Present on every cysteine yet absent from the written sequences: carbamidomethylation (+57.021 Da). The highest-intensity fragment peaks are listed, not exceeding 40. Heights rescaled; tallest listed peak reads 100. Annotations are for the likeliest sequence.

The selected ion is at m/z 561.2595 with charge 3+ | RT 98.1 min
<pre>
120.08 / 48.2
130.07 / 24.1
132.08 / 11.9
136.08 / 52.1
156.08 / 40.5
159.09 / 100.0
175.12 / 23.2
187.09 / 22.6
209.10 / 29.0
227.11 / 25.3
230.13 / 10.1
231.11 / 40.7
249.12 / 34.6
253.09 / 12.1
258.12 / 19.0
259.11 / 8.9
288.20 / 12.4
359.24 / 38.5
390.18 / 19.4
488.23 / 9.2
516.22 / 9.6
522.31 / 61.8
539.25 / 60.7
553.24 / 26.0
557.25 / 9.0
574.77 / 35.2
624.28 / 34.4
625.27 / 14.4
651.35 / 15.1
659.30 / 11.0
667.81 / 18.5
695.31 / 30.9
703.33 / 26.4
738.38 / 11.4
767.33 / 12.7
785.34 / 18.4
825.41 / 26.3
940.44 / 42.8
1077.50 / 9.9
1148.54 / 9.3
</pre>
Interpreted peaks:
175.12 → y1 +R
288.20 → y2 +I
359.24 → y3 +A
522.31 → y4 +Y
651.35 → y5 +E
738.38 → y6 +S
825.41 → y7 +S
940.44 → y8 +D
1077.50 → y9 +H
539.25 → y9^2
1148.54 → y10 +A
574.77 → y10^2
667.81 → y11^2 +W
703.33 → y12^2 +A
516.22 → b9^2
659.30 → y11-NH3^2
259.11 → b2-H2O
249.12 → a2
209.10 → int. AH
230.13 → int. AW-CO
253.09 → int. HD
258.12 → int. AW
120.08 → F immonium
136.08 → Y immonium
159.09 → W immonium
Call: EFAWAHDSSEYAIR, 0.99
Chemical formula: C76H104N20O24 | Precursor mass error: +2.0 ppm | Share of listed intensity explained: 68% | From protein: Coatomer subunit beta' (COPB2, P35606) | Order taken from the database: E1-F2

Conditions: Species sampled: Homo sapiens. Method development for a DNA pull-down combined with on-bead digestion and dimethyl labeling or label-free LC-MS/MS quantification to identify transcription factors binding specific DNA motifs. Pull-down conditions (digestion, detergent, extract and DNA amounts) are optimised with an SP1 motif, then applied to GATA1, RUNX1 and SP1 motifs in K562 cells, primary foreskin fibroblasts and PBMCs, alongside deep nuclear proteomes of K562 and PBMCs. Conditions of this sample: material: peripheral blood mononuclear cell nuclear extract; treatment: none (nuclear proteome); extract: nuclear extract, FASP digest; method: label-free, SAX fractionation; fraction: SAX pH 4. MS/MS fragmentation: HCD.